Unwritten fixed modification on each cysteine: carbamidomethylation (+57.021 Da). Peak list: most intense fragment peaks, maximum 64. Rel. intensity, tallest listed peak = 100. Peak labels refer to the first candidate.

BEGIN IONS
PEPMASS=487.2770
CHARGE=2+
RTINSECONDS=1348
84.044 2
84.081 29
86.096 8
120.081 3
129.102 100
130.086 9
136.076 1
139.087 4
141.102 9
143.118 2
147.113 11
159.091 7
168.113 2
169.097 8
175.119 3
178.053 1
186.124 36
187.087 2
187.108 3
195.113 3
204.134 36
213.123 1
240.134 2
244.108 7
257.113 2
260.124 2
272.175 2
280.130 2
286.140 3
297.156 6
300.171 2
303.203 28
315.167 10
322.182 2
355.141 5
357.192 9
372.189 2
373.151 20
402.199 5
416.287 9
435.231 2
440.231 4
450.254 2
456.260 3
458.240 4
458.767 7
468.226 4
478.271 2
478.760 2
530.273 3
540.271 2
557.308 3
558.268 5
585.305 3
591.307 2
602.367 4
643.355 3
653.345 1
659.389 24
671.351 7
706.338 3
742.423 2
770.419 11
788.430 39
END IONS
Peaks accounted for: {"147.113": "y1", "204.134": "y2", "303.203": "y3", "416.287": "y4", "602.367": "y5", "659.389": "y6", "788.430": "y7", "458.767": "y8^2", "186.124": "b2", "315.167": "b3", "372.189": "b4", "558.268": "b5", "671.351": "b6", "770.419": "b7", "129.102": "y1-H2O", "130.086": "y1-NH3", "187.108": "y2-NH3", "450.254": "y8-NH3^2", "168.113": "b2-H2O", "169.097": "b2-NH3", "297.156": "b3-H2O", "653.345": "b6-H2O", "530.273": "a5", "643.355": "a6", "742.423": "a7", "478.271": "parent-H2O^2", "478.760": "parent-NH3^2", "244.108": "internal GW", "272.175": "internal WI-CO", "300.171": "internal WI", "355.141": "internal EGW-H2O", "357.192": "internal GWI", "373.151": "internal EGW", "456.260": "internal GWIV", "84.044": "E-H2O immonium", "84.081": "K-NH3 immonium", "86.096": "L/I immonium", "159.091": "W immonium"}
Sequence: GKEGWIVGK
Estimated confidence: 99%
Modifications: none
Error: +0.2 ppm
Intensity explained: 86%
Bonds covered: 8 of 8
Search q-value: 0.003
Measured neutral mass: 972.539 Da

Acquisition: Source organism: Lathyrus oleraceus. Conditions of this sample: material: chloroplast membrane fraction; extract: sucrose gradient membrane fraction, in-gel tryptic digest. The proteins underwent trypsin digestion. Analysis was carried out on Orbitrap Eclipse.